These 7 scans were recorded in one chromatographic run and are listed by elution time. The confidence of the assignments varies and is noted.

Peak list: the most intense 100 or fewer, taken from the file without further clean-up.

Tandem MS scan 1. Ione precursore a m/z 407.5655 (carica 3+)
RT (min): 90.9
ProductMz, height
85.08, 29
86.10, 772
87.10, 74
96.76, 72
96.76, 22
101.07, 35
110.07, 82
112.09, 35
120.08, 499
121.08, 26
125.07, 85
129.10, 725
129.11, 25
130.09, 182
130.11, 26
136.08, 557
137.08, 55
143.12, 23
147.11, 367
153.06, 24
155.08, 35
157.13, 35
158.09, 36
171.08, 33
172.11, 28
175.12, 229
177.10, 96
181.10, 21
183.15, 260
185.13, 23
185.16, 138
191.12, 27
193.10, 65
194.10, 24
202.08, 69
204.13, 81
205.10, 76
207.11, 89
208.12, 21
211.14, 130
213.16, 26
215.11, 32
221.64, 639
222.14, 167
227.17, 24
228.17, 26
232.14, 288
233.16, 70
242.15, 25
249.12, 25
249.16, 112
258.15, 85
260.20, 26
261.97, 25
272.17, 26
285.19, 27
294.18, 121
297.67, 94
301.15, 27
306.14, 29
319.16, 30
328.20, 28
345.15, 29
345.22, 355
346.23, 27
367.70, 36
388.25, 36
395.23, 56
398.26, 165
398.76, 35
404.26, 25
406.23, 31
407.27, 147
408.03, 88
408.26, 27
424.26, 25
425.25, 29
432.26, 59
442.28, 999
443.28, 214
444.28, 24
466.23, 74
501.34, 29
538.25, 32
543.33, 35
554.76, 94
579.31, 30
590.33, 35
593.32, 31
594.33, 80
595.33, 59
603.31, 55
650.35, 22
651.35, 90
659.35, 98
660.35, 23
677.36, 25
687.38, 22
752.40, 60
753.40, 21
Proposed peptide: KVGFTGSTPIGR via the M+1 peak [confident]
PTMs: none | Order not fixed by the main ion series: K1-V2
Assigned peaks:
imm L/I	86.10
imm L/I iso1	87.10
imm R-NH3	112.09
imm F	120.08
imm F iso1	121.08
imm R	129.11
y(1)-NH3	158.09
y(1)	175.12
internal GF-CO	177.10
internal GF	205.10
b(2)-NH3	211.14
y(2)-NH3	215.11
y(4)++	221.64
y(4)++ iso1	222.14
b(2)	228.17
y(2)	232.14
internal FT	249.12
b(5)-H2O++	258.15
y(5)++	272.17
b(3)	285.19
internal GFT	306.14
y(3)-NH3	328.20
y(3)	345.22
y(3) iso1	346.23
a(4)	404.26
y(4)-H2O	424.26
y(4)-NH3	425.25
b(4)	432.26
y(4)	442.28
y(4) iso1	443.28
y(4) iso2	444.28
y(5)	543.33
b(6)	590.33
b(7)-H2O	659.35
b(7)-H2O iso1	660.35
b(7)	677.36
y(7)	687.38

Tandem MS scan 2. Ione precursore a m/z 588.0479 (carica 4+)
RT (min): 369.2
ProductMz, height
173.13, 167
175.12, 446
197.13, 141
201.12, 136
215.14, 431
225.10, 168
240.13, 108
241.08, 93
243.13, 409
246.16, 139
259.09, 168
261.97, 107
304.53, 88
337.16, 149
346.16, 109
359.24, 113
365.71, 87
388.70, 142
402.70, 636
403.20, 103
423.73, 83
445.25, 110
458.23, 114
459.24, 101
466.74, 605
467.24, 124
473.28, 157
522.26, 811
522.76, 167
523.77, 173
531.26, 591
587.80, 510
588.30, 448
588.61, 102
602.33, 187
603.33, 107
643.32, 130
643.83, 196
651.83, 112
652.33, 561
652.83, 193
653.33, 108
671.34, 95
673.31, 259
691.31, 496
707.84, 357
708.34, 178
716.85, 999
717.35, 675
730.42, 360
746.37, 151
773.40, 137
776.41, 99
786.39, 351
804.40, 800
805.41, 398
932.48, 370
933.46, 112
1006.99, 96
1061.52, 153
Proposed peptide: LEGMFKDIEHSKELM[+15.9949]PHYK via the M+1 peak [tentative]
Assigned peaks:
a(2)	215.14
b(2)	243.13
y(5)++	346.16
y(6)++	402.70
y(6)++ iso1	403.20
y(7)-H2O++	458.23
y(7)++	467.24
y(8)-H2O++	522.26
y(8)++	531.26
y(10)++	643.32
y(10)++ iso1	643.83
y(5)	691.31
y(11)++	707.84
y(11)++ iso1	708.34
y(6)	804.40
y(6) iso1	805.41
y(7)	933.46
y(8)	1061.52

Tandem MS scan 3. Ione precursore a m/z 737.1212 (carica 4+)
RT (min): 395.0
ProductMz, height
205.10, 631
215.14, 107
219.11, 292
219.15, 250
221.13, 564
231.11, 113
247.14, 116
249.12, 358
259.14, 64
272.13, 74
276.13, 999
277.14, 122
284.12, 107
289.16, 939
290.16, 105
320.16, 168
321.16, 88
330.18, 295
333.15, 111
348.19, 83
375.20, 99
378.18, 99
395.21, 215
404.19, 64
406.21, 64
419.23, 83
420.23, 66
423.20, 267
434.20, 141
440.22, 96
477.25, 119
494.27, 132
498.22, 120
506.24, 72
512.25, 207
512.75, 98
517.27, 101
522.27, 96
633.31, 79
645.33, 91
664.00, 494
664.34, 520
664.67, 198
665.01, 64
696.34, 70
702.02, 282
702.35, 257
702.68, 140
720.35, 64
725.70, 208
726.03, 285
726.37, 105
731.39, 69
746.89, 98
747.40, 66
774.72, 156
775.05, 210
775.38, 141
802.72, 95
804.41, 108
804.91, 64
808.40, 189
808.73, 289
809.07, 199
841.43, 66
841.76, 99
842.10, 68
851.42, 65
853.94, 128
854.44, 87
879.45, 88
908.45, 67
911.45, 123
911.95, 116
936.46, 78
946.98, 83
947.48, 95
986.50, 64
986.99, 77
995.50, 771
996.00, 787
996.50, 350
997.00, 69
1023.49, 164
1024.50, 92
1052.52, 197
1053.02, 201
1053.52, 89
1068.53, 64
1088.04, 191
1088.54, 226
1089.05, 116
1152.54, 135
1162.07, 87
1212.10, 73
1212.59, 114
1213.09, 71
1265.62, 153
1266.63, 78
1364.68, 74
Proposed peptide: GFAFVTFANPADVDKVLESGPHQLDNR via the M+1 peak [confident]
PTMs: none | Order not fixed by the main ion series: G1-F2, P21-H22, N26-R27
Assigned peaks:
b(2)	205.10
internal FA	219.11
internal FV-CO	219.15
internal TF-CO	221.13
internal TF-H2O	231.11
internal FV	247.14
internal TF	249.12
y(4)++	259.14
y(2)-NH3	272.13
b(3)	276.13
b(3) iso1	277.14
internal PAD	284.12
y(2)	289.16
y(2) iso1	290.16
internal TFA	320.16
internal FVT-H2O	330.18
internal FAN	333.15
internal FVT	348.19
a(4)	395.21
y(3)	404.19
internal AFVT	419.23
b(4)	423.20
internal TFAN	434.20
y(7)++	440.22
a(5)	494.27
internal PADVD	498.22
y(9)++	512.25
y(9)++ iso1	512.75
y(4)	517.27
b(5)	522.27
y(11)++	633.31
y(5)	645.33
y(18)+++	664.00
y(18)+++ iso1	664.34
y(18)+++ iso2	664.67
y(19)+++	702.02
y(19)+++ iso1	702.35
y(19)+++ iso2	702.68
y(20)+++	725.70
y(20)+++ iso1	726.03
y(20)+++ iso2	726.37
y(13)++	746.89
y(13)++ iso1	747.40
y(21)+++	774.72
y(21)+++ iso1	775.05
y(21)+++ iso2	775.38
y(14)++	804.41
y(14)++ iso1	804.91
y(22)+++	808.40
y(22)+++ iso1	808.73
y(22)+++ iso2	809.07
b(8)	841.43
y(15)++	853.94
y(15)++ iso1	854.44
y(7)	879.45
y(16)++	911.45
y(16)++ iso1	911.95
y(8)	936.46
y(17)++	946.98
y(17)++ iso1	947.48
y(18)-H2O++	986.50
y(18)-NH3++	986.99
y(18)++	995.50
y(18)++ iso1	996.00
y(18)++ iso2	996.50
y(18)++ iso3	997.00
y(9)	1023.49
y(9) iso1	1024.50
b(10)	1052.52
b(10) iso1	1053.52
y(20)++	1088.04
y(20)++ iso1	1088.54
y(20)++ iso2	1089.05
y(10)	1152.54
y(22)++	1212.10
y(11)	1265.62
y(11) iso1	1266.63
y(12)	1364.68

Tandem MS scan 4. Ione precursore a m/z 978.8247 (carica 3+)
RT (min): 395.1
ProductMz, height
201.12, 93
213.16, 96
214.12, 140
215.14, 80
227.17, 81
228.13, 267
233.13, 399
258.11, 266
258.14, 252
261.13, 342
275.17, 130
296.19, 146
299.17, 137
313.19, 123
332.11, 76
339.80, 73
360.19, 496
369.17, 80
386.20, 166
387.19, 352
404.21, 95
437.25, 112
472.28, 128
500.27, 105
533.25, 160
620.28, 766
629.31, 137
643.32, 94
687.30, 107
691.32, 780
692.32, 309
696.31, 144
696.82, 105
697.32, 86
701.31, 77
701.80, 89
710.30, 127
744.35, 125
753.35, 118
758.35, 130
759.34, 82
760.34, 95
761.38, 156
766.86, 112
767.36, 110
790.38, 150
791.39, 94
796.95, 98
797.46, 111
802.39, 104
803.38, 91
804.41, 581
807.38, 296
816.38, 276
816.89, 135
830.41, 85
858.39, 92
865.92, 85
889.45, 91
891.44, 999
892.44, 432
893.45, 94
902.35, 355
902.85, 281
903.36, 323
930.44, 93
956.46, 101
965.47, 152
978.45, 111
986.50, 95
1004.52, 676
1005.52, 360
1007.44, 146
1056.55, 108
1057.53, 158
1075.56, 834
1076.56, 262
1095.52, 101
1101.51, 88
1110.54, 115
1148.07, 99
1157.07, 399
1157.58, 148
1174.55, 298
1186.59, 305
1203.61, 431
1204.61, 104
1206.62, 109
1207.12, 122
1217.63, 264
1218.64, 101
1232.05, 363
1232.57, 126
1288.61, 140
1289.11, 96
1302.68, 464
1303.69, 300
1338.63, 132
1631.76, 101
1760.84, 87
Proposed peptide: IGTDIEDNKC[+57.0215]SWLVVQALSIASEEQK via the M+1 peak [confident]
PTMs: carbamidomethylation on C10 | Order not fixed by the main ion series: I1-D4, K9-W12, Q25-K26
Assigned peaks:
internal LS	201.12
internal LV	213.16
internal VQ	228.13
internal EQ	258.11
y(2)-NH3	258.14
y(2)	275.17
internal VQA	299.17
internal QAL	313.19
b(4)-H2O	369.17
y(3)-H2O	386.20
b(4)	387.19
y(3)	404.21
a(5)	472.28
b(5)	500.27
y(4)	533.25
y(5)	620.28
b(6)	629.31
y(12)-NH3++	643.32
y(6)	691.32
b(12)-H2O++	701.31
b(12)-NH3++	701.80
b(12)++	710.30
b(7)	744.35
b(13)-NH3++	758.35
b(13)++	766.86
b(13)++ iso1	767.36
y(7)	804.41
b(14)-H2O++	807.38
b(14)++	816.38
b(14)++ iso1	816.89
b(8)	858.39
b(15)++	865.92
y(8)	891.44
y(8) iso1	892.44
y(8) iso2	893.45
b(17)-H2O++	956.46
b(17)++	965.47
y(9)-H2O	986.50
y(9)	1004.52
y(9) iso1	1005.52
y(10)	1075.56
y(10) iso1	1076.56
y(11)-NH3	1186.59
y(11)	1203.61
y(11) iso1	1204.61
y(12)	1302.68
y(12) iso1	1303.69
b(14)	1631.76

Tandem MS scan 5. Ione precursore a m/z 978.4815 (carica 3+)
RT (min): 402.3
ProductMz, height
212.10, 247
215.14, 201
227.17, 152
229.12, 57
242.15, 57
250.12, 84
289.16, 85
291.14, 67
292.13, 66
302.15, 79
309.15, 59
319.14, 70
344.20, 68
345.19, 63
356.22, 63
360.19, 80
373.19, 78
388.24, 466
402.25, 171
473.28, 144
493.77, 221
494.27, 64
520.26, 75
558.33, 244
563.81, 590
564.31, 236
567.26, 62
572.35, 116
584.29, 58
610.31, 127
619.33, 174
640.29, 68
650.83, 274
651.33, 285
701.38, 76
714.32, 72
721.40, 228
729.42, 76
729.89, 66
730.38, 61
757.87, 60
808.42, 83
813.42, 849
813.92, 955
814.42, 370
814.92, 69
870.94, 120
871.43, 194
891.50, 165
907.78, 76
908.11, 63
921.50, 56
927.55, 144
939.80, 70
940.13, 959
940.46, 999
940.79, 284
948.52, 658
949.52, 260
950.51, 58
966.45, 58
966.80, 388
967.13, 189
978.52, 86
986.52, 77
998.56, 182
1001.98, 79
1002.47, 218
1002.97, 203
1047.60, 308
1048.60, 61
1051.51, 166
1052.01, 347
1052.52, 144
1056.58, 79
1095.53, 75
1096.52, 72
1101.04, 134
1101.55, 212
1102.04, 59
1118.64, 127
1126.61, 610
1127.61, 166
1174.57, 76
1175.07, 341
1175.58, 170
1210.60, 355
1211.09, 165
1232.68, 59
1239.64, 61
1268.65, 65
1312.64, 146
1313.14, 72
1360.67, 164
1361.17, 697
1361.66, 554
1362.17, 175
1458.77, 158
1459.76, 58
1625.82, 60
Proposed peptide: NPPGFAFVVFDDPLDAQDAVEALDGRR via the M+2 peak [confident]
PTMs: none | Order not fixed by the main ion series: G4-A6, F10-D11, P13-D15, A16-Q17, A19-E21, A22-D24, G25-R27
Assigned peaks:
b(2)	212.10
b(3)-H2O	291.14
b(3)-NH3	292.13
internal PGF	302.15
b(3)	309.15
y(6)++	344.20
internal PGFA	373.19
y(3)	388.24
y(9)++	493.77
y(9)++ iso1	494.27
internal PGFAF	520.26
b(6)-NH3	567.26
b(6)	584.29
internal PGFAFV	619.33
internal PLDAQD	640.29
y(12)++	650.83
y(12)++ iso1	651.33
b(7)-NH3	714.32
y(15)++	813.42
y(15)++ iso1	813.92
y(15)++ iso2	814.42
y(15)++ iso3	814.92
y(16)++	870.94
y(16)++ iso1	871.43
y(26)+++	939.80
y(26)+++ iso1	940.13
y(26)+++ iso2	940.46
y(9)	986.52
y(18)++	1001.98
y(19)++	1051.51
y(19)++ iso1	1052.01
y(19)++ iso2	1052.52
y(20)++	1101.04
y(10)	1101.55
y(21)++	1174.57
y(21)++ iso1	1175.07
y(21)++ iso2	1175.58
y(25)++	1360.67
y(25)++ iso1	1361.17
y(25)++ iso2	1361.66
y(25)++ iso3	1362.17
y(15)	1625.82

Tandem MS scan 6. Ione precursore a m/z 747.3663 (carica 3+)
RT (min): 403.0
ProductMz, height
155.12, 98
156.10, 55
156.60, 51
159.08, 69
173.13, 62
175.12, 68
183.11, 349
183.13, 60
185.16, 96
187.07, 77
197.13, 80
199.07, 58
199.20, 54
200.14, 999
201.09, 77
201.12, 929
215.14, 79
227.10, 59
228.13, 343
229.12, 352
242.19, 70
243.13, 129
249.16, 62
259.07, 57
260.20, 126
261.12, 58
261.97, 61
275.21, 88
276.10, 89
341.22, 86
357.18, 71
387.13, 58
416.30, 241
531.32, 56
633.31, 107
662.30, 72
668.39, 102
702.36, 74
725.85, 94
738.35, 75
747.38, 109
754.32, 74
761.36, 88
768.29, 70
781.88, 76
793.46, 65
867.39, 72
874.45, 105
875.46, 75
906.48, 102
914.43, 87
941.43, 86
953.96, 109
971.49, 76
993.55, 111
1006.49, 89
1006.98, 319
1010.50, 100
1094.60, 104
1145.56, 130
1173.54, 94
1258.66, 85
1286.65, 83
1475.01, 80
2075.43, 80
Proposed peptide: NLLQDMHEIGDVLQDEELK via the M+1 peak [leaning]; alternatively NLLQ[+0.9840]DMHEIGDVLQDEELK [doubtful]
Assigned peaks for the first candidate:
a(2)	200.14
b(2)	228.13
y(2)-H2O	242.19
y(2)	260.20
b(3)	341.22
internal LQD	357.18
y(5)	633.31
y(6)	761.36
y(7)	874.45
y(7) iso1	875.46
y(16)-NH3++	941.43
y(17)++	1006.49
y(10)	1145.56
y(11)	1258.66

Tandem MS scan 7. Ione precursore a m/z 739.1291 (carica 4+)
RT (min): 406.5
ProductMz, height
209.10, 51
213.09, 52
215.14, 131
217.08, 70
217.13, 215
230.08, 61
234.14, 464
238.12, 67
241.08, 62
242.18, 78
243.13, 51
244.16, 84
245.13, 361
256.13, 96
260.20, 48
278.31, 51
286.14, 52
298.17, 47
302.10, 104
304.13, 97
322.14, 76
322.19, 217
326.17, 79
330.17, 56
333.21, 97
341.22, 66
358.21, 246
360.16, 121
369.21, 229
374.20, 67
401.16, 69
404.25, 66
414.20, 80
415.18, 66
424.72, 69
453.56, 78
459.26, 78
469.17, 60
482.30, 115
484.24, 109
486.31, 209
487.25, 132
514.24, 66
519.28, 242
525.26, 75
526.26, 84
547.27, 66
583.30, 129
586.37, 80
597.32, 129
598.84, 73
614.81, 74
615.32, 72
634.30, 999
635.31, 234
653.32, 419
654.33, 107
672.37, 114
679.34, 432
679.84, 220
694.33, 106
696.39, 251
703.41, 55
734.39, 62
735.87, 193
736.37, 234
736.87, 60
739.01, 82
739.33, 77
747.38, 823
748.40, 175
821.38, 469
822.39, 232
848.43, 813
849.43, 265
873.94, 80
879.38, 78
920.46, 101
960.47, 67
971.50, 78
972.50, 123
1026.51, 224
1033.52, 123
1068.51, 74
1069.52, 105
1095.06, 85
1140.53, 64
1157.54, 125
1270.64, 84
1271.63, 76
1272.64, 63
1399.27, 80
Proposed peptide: IPSALDVTNDMLKPFLEGYTLDDAVSK via the M+1 peak [confident]
PTMs: none | Order not fixed by the main ion series: I1-S3, T8-D10, K13-P14, F15-E17, S26-K27
Assigned peaks:
internal TL	215.14
internal PF-CO	217.13
internal ND	230.08
y(2)	234.14
internal PSA-H2O	238.12
internal LK	242.18
internal LE	243.13
internal PF	245.13
internal PSA	256.13
b(3)	298.17
internal DDA	302.10
internal GYT-H2O	304.13
internal GYT	322.14
internal TLD	330.17
y(3)	333.21
a(4)	341.22
internal PFL	358.21
internal DML	360.16
b(4)	369.21
y(7)++	374.20
internal DDAV	401.16
y(4)	404.25
internal LDDA	415.18
y(8)++	424.72
b(5)	482.30
internal PSALD	484.24
internal LKPF	486.31
internal PFLE	487.25
y(5)	519.28
y(10)-NH3++	526.26
internal PSALDV	583.30
b(6)	597.32
y(6)	634.30
y(6) iso1	635.31
b(7)	696.39
parent-H2O++++	734.39
y(7)	747.38
b(14)++	748.40
y(8)	848.43
y(8) iso1	849.43
b(18)++	971.50
b(10)	1026.51
y(10)	1068.51
y(19)-H2O++	1069.52
b(20)-NH3++	1095.06
b(11)-NH3	1140.53
b(11)	1157.54
b(12)	1270.64
b(12) iso1	1271.63
b(12) iso2	1272.64

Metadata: Sampled organism(s): Trichoplax sp. H2. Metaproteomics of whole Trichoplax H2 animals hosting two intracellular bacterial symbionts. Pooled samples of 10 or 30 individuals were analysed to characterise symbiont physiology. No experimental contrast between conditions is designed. Experimental condition: material: whole animals. Digest: trypsin. Instrument: Q Exactive; fragmentation: HCD.